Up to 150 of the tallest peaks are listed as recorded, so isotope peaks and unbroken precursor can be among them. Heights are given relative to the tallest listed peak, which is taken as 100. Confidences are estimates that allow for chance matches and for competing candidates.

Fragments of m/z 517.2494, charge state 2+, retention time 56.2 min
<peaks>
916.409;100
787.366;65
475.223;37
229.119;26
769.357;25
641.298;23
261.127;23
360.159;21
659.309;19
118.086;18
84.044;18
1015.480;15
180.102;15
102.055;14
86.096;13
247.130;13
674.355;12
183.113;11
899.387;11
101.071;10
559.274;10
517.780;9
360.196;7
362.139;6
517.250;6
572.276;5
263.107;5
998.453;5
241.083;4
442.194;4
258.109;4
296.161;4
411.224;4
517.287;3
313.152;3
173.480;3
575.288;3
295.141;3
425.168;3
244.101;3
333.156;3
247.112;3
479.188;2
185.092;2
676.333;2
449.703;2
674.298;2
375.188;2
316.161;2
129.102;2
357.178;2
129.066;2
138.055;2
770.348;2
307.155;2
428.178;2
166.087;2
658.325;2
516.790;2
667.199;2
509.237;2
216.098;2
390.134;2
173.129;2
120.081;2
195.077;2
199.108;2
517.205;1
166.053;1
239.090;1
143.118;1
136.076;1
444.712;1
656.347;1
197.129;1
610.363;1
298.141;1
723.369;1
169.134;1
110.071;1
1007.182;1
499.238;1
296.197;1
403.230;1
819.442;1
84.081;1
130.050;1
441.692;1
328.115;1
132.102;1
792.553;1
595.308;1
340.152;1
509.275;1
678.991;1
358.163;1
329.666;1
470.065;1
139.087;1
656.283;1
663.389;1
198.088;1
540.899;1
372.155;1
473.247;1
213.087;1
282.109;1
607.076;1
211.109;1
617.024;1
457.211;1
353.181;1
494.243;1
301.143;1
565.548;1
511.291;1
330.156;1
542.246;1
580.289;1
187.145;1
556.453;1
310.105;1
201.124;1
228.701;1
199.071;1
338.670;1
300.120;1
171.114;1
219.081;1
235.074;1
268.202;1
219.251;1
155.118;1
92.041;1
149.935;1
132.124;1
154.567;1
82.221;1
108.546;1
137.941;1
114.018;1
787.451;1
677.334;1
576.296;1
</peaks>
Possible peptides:
  LM[+15.9949]VDPSQEV (99%)
Modifications: oxidation on M2; Elemental formula: C43H72N10O17S; Calculated monoisotopic mass: 1032.4798 Da; Mass error: +4.3 ppm; Backbone bonds with an ion: 7 of 8; Protein: FACT complex subunit SPT16 (SUPT16H, Q9Y5B9); Protein positions: 290-298; Taxon: Homo sapiens; Order not fixed by the main ion series: L1-M2
Explained peaks: y1 at 118.086, y2 at 247.130, y3 at 375.188, y5 at 559.274, y6 at 674.298, b2 at 261.127, b3 at 360.196, b4 at 475.223, b5 at 572.276, b6 at 659.309, b7 at 787.366, b8 at 916.409, y2-H2O at 229.119, y3-H2O at 357.178, y3-NH3 at 358.163, y5-NH3 at 542.246, y6-H2O at 656.283, b2-CH4SO at 197.129, b3-CH4SO at 296.197, b4-CH4SO at 411.224, b4-H2O at 457.211, b6-CH4SO at 595.308, b6-H2O at 641.298, b7-CH4SO at 723.369, b7-H2O at 769.357, b8-NH3 at 899.387, p++ at 517.250, PS internal at 185.092, SQ-H2O internal at 198.088, DP internal at 213.087, SQ internal at 216.098, M[+15.9949]V internal at 247.112, QE internal at 258.109, DPS-H2O internal at 282.109, PSQ-H2O internal at 295.141, DPS internal at 300.120, PSQ internal at 313.152, M[+15.9949]VD internal at 362.139, DPSQ internal at 428.178, PSQE internal at 442.194, imm(E-H2O) at 84.044, imm(L/I) at 86.096, imm(Q) at 101.071, imm(E) at 102.055

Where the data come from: The sample originates from Homo sapiens. Experimental condition: run type: fraction series; strain: SK-N-MC expressing HLA-A*02:01; material: cells; health: Ewing sarcoma; treatment: untreated; extract: HLA class I peptides (bb7.2 immunoprecipitation); fraction: 7. Data were acquired on peptides that had not been treated with a protease. Acquisition instrument: Orbitrap Fusion.